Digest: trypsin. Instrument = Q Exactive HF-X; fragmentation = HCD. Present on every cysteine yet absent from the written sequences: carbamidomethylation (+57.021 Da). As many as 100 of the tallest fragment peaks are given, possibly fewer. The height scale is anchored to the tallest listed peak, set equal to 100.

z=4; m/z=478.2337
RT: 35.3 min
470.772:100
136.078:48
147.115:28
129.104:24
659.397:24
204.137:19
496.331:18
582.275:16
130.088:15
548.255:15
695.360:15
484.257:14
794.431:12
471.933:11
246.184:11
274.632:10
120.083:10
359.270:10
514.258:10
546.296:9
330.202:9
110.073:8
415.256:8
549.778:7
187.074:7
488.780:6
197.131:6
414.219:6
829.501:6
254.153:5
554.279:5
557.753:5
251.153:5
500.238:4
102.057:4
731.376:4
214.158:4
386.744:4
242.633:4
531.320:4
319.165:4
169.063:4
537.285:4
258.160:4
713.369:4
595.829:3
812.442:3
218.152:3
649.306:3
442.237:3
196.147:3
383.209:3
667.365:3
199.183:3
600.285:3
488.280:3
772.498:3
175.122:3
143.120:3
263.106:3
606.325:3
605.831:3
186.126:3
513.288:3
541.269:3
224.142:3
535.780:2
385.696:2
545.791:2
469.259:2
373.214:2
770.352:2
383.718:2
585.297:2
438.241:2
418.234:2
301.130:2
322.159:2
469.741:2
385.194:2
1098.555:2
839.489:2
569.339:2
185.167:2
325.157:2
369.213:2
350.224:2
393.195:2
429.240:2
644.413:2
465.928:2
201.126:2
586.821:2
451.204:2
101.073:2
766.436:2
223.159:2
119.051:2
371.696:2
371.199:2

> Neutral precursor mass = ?
The m/z less the proton mass (1.00728), all multiplied by 4, is 1908.906 Da.

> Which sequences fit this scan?
KTHNQGVFDAYTPEM[Oxidation]R
Chance of being right: 0.99
Alternatives: none

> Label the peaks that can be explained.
{"101.073": "imm. Q", "102.057": "imm. E", "110.073": "imm. H", "120.083": "imm. F", "136.078": "imm. Y", "175.122": "y1", "242.633": "y4-CH4SO²⁺", "258.160": "y2-CH4SO", "274.632": "y4²⁺", "322.159": "y2", "325.157": "y5²⁺", "383.209": "b7²⁺", "451.204": "y3", "484.257": "y4-CH4SO", "514.258": "b9²⁺", "541.269": "b10-NH3²⁺", "548.255": "y4", "549.778": "b10²⁺", "649.306": "y5", "1098.555": "b10"}

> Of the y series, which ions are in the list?
y1, y2, y3, y4 and y5.

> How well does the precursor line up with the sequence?
By calculation the m/z is 478.2270, which means an error of +14.0 ppm.